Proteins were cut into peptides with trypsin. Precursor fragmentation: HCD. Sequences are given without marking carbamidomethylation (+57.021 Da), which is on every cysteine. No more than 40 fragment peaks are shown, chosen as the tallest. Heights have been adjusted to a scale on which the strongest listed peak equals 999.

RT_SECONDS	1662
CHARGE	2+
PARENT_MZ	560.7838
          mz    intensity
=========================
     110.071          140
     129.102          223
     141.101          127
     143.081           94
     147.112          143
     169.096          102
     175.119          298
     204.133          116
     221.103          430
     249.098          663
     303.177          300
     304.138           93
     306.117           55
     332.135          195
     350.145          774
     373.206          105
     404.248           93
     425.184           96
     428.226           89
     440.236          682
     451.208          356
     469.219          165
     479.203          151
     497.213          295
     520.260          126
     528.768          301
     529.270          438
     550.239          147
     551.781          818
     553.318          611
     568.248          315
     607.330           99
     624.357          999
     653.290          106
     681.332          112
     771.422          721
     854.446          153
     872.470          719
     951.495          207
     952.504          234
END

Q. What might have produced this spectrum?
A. [-17.0265]-QHTFALHQR
Assignment confidence: 0.99

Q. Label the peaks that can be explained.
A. 110.071 is imm(H) | 175.119 is y(1) | 221.103 is a(2) | 249.098 is b(2) | 303.177 is y(2) | 332.135 is b(3)-H2O | 350.145 is b(3) | 428.226 is y(7)-NH3^2+ | 440.236 is y(3) | 469.219 is a(4) | 479.203 is b(4)-H2O | 497.213 is b(4) | 550.239 is b(5)-H2O | 551.781 is parent-H2O^2+ | 553.318 is y(4) | 568.248 is b(5) | 607.330 is y(5)-NH3 | 624.357 is y(5) | 681.332 is b(6) | 771.422 is y(6) | 872.470 is y(7)

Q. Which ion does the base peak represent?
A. The peak at m/z 624.357 belongs to y(5), i.e. the last 5 residues (ALHQR), charge 1+.

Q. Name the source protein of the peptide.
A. Mastermind-like protein 1 (MAML1, Q92585), residues 54 to 62.

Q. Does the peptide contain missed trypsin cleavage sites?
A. Zero.